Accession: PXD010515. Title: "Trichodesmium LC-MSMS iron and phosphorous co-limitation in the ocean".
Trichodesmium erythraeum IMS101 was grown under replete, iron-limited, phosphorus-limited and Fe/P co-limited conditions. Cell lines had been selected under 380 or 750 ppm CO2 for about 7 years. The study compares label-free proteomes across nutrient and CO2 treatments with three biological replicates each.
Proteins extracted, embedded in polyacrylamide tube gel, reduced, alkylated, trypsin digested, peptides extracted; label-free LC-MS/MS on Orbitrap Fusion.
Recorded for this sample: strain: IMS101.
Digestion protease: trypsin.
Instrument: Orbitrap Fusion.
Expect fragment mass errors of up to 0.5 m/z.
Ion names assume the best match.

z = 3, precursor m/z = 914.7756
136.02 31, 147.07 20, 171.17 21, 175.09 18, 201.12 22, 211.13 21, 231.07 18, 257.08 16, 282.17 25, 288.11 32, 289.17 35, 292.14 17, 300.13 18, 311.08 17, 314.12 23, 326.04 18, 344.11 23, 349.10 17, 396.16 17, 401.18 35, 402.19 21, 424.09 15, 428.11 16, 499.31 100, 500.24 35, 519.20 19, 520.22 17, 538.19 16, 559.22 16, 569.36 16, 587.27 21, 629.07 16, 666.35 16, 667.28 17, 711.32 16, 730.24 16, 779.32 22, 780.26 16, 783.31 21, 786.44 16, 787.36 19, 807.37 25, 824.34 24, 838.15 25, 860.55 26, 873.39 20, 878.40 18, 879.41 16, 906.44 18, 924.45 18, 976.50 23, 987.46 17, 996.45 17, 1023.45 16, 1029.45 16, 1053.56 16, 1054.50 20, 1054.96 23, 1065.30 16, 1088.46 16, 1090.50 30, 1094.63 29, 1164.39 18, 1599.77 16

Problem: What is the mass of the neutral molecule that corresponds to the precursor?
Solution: Using (m/z − 1.00728) × 3, the mass is 2741.305 Da.

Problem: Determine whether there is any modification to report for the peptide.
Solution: Modified: yes (oxidation on M12).

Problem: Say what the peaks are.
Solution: 147.07 is y1, 289.17 is y3, 499.31 is y5, 711.32 is y7, 996.45 is y9, 1054.96 is y18++, 1090.50 is y19++, 838.15 is y22+++, 231.07 is b2, 344.11 is b3, 401.18 is b4, 1065.30 is b18++, 326.04 is b3-H2O, 201.12 is y2-NH3 or b4++, 136.02 is immonium Y, 500.24 is y5 isotope

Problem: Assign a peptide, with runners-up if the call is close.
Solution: DDLGYAANFLYM[Oxidation]LNEREPDPLAAK
Reliability: 0.99
Alternatives: none in contention

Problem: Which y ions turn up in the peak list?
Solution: y1, y3, y5, y7, y9, y18, y19 and y22.

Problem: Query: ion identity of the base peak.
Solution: mz=499.31; ion=y5; description=the last 5 residues (PLAAK), charge 1+

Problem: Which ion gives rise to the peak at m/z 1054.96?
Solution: m/z 1054.96 = y18++; the last 18 residues (ANFLYMLNEREPDPLAAK), charge 2+.